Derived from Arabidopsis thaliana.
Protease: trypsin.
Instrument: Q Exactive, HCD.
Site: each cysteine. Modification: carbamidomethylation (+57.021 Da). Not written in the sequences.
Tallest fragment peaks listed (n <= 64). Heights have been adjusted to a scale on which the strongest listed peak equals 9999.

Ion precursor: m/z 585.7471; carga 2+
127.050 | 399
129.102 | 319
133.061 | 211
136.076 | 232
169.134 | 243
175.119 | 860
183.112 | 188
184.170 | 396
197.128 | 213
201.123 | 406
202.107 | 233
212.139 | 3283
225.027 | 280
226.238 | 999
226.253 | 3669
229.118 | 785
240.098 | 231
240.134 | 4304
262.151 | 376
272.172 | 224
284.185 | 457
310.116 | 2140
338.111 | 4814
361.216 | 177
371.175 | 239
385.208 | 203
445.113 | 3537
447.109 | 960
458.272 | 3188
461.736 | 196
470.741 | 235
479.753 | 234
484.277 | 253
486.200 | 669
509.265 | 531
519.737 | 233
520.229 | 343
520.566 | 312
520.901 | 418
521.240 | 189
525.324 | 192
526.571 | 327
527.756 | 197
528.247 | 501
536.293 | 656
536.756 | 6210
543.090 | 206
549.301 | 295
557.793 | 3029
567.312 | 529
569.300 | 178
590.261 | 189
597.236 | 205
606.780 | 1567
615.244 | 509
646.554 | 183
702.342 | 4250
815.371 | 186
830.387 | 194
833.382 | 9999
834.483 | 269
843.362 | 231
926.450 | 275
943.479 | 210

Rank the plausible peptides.
S[Phospho]GIMDEPVSR, firm, 99%

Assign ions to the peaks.
127.050	b2-H3PO4
169.134	PV-CO internal
175.119	y1
197.128	PV internal
225.027	b2
240.134	b3-H3PO4
262.151	y2
310.116	a3
338.111	b3
361.216	y3
371.175	b4-H3PO4
458.272	y4
486.200	b5-H3PO4
536.756	parent-H3PO4 2+
569.300	y5-H2O
615.244	b6-H3PO4
702.342	y6
815.371	y7-H2O
833.382	y7

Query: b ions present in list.
b2 and b3.

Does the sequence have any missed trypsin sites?
No.

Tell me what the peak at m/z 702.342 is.
m/z: 702.342 | Ion: y6 | Description: the last 6 residues (DEPVSR), charge 1+

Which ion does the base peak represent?
That's y7 at m/z 833.382, in other words the last 7 residues (MDEPVSR), charge 1+.